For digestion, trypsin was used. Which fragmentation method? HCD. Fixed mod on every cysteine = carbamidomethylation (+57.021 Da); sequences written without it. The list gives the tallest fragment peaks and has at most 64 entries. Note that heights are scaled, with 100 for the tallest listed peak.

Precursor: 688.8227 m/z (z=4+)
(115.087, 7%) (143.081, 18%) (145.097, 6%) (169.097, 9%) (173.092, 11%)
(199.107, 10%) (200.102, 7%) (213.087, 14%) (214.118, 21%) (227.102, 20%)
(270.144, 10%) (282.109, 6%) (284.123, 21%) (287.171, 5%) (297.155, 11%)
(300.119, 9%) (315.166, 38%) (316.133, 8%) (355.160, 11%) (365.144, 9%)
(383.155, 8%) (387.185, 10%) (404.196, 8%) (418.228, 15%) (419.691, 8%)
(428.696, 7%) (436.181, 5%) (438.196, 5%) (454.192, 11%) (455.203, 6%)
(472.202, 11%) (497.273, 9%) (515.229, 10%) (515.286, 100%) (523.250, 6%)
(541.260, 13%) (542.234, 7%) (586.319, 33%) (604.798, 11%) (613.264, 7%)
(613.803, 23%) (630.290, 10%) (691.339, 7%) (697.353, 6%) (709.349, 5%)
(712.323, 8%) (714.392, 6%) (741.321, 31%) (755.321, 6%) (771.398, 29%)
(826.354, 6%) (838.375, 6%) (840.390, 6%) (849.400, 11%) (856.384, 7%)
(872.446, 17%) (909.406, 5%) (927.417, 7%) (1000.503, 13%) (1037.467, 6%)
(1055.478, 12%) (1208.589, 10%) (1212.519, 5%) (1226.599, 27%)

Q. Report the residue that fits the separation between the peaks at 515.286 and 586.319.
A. They sit 71.033 apart, and that matches alanine (A) (residue mass 71.037).

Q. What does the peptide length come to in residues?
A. 29 residues.

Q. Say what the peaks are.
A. {"a2": 115.087, "b2": 143.081, "int. AT-CO": 145.097, "int. PA": 169.097, "int. AT": 173.092, "int. TP": 199.107, "int. AQ": 200.102, "int. PD": 213.087, "b3": 214.118, "int. PE": 227.102, "int. ATP": 270.144, "int. PDS-H2O": 282.109, "int. PEG": 284.123, "a4": 287.171, "b4-H2O": 297.155, "int. PDS": 300.119, "b4": 315.166, "int. PAM[Oxidation]": 316.133, "int. APEG": 355.160, "y4": 418.228, "int. PDSTA": 472.202, "y5-H2O": 497.273, "int. PAM[Oxidation]AQ": 515.229, "y5": 515.286, "b6-H2O": 523.250, "b6": 541.260, "y6": 586.319, "y13-H2O^2+": 604.798, "int. PEPAM[Oxidation]A": 613.264, "y13^2+": 613.803, "b8-H2O": 691.339, "y7-NH3": 697.353, "b8": 709.349, "y8": 771.398, "b9-H2O": 838.375, "y18-H2O^2+": 840.390, "y18^2+": 849.400, "b9": 856.384, "y9": 872.446, "b10-H2O": 909.406, "b10": 927.417, "y11": 1000.503, "b11-H2O": 1037.467, "b11": 1055.478, "y13-H2O": 1208.589, "y13": 1226.599}

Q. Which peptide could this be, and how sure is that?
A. AAATPEPAM[Oxidation]AQPDSTAPEGATGQAPPSSK
Match probability: 99%